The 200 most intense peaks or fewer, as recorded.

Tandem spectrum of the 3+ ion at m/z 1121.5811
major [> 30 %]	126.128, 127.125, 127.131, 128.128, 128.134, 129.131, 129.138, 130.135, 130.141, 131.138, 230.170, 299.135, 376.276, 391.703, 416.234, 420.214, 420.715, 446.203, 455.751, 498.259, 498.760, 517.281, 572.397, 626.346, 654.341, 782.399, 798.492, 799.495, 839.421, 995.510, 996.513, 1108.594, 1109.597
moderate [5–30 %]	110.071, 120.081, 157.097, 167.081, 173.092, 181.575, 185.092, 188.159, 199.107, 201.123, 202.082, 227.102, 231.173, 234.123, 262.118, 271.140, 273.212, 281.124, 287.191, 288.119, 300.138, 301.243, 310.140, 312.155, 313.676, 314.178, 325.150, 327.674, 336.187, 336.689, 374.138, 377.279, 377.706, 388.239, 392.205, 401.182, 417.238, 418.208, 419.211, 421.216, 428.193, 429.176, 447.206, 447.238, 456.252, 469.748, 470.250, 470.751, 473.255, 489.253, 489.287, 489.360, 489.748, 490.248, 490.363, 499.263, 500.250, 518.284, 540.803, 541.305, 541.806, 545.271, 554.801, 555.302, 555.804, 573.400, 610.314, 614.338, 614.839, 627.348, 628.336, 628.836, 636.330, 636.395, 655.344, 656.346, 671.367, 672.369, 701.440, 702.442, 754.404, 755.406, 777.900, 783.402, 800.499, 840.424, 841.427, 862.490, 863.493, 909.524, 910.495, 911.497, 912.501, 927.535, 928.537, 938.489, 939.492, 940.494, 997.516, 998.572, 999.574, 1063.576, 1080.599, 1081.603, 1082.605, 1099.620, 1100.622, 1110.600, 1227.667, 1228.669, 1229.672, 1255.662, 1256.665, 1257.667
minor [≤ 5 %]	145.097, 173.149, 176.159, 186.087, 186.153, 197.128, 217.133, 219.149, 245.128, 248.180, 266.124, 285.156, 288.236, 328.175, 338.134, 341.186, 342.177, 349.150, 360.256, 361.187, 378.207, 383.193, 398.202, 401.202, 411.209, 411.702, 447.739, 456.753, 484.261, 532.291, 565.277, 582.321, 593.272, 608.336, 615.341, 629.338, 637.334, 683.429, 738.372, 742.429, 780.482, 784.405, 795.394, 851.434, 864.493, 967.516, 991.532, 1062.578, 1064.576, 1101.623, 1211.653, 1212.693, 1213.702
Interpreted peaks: y1 +K[+229.1629] = 376.276, y2 +I = 489.360, y3 +M[+15.9949] = 636.395, y5 +PE = 862.490, y6 +E = 991.532, y7 +A = 1062.578, b1 +[+229.1629]-G = 287.191, b2 +E = 416.234, b3 +T = 517.281, b4 +H = 654.341, b4^2 = 327.674, b5 +Q = 782.399, b5^2 = 391.703, b6 +G = 839.421, b6^2 = 420.214, b7 +V = 938.489, b7^2 = 469.748, b8 +G = 995.510, b8^2 = 498.259, b9 +L = 1108.594, b9^2 = 554.801, b10 +F = 1255.662, b10^2 = 628.336, y3-CH4SO = 572.397, y4-CH4SO = 701.440, y5-CH4SO = 798.492, y6-CH4SO = 927.535, y7-CH4SO = 998.572, y8-CH4SO = 1099.620, b4-H2O = 636.330, b5-NH3^2 = 383.193, b6-H2O^2 = 411.209, b6-NH3^2 = 411.702, b8-H2O^2 = 489.253, b8-NH3^2 = 489.748, a2 = 388.239, a3 = 489.287, a4 = 626.346, a5 = 754.404, a7 = 910.495, a8 = 967.516, a9 = 1080.599, a10 = 1227.667, internal TA-CO = 145.097, internal GV = 157.097, internal PS-H2O = 167.081, internal TA = 173.092, internal PS = 185.092, internal QG = 186.087, internal EP-CO = 199.107, internal VT = 201.123, internal SN = 202.082, internal FP-CO = 217.133, internal EP = 227.102, internal NF-CO = 234.123, internal FP = 245.128, internal NF = 262.118, internal HQ = 266.124, internal PSN-H2O = 281.124, internal QGV = 285.156, internal TAD = 288.119, internal PSN = 299.135, internal QGVG = 342.177, internal SNF = 349.150, internal NFV = 361.187, internal PEM[+15.9949] = 374.138, internal TADL = 401.202, internal FPSN = 446.203, internal PSNFV = 545.271, immonium H = 110.071, immonium F = 120.081, intact tag = 230.170, reporter = 126.128, reporter = 127.125, reporter = 127.131, reporter = 128.128, reporter = 128.134, reporter = 129.131, reporter = 129.138, reporter = 130.135, reporter = 130.141, reporter = 131.138, intact tag+i = 231.173, internal PSN+i = 300.138, b4^2+i = 328.175, y1+i = 377.279, b5^2+i = 392.205, b2+i = 417.238, b6^2+i = 420.715, b6^2+2i = 421.216, internal FPSN+i = 447.206, b7^2+i = 470.250, b7^2+2i = 470.751, b8-NH3^2+i = 490.248, y2+i = 490.363, b8^2+i = 498.760, b8^2+2i = 499.263, b3+i = 518.284, b9^2+i = 555.302, b9^2+2i = 555.804, y3-CH4SO+i = 573.400, a4+i = 627.348, b10^2+i = 628.836, b10^2+2i = 629.338, b4-H2O+i = 637.334, b4+i = 655.344, b4+2i = 656.346, y4-CH4SO+i = 702.442, a5+i = 755.406, b5+i = 783.402, b5+2i = 784.405, y5-CH4SO+i = 799.495, y5-CH4SO+2i = 800.499, b6+i = 840.424, b6+2i = 841.427, y5+i = 863.493, y5+2i = 864.493, a7+i = 911.497, a7+2i = 912.501, y6-CH4SO+i = 928.537, b7+i = 939.492, b7+2i = 940.494, b8+i = 996.513, b8+2i = 997.516, y7-CH4SO+i = 999.574, a9+i = 1081.603, a9+2i = 1082.605, y8-CH4SO+i = 1100.622, y8-CH4SO+2i = 1101.623, b9+i = 1109.597, b9+2i = 1110.600, a10+i = 1228.669, a10+2i = 1229.672, b10+i = 1256.665, b10+2i = 1257.667
Top candidate: [+229.1629]-GETHQGVGLFPSNFVTADLTAEPEM[+15.9949]IK[+229.1629]
Confidence in the match: firm, 99%
Other candidates: nothing close
PTMs: a TMT 6/10/11-plex tag on the N-terminus, oxidation on M25 and a TMT 6/10/11-plex tag on K27
Elemental formula: C144[13C]8H238N34[15N]2O47S
Precursor mass error: -1.6 ppm
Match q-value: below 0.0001
Source protein: Signal transducing adapter molecule 1 (Stam, P70297)
Species: Mus musculus
Residues whose order the peaks leave open: P11-T20, P23-E24

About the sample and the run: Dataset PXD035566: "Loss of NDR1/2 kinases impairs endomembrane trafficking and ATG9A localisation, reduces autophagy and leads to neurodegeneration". The sample derives from Mus musculus. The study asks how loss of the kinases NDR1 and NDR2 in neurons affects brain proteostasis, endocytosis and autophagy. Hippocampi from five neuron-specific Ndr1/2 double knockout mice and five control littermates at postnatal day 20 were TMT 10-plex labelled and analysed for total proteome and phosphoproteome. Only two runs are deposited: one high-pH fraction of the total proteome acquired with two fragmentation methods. Experimental condition: strain: C57BL/6J background; material: hippocampus; time: postnatal day 20; extract: total proteome (phospho-enrichment flow-through), high-pH reversed-phase fraction; tmt mix: 5 control and 5 Ndr1/2 double knockout hippocampi; fraction: high-pH fraction 4. The digest was prepared with trypsin. Instrument and fragmentation method: Orbitrap Eclipse, HCD.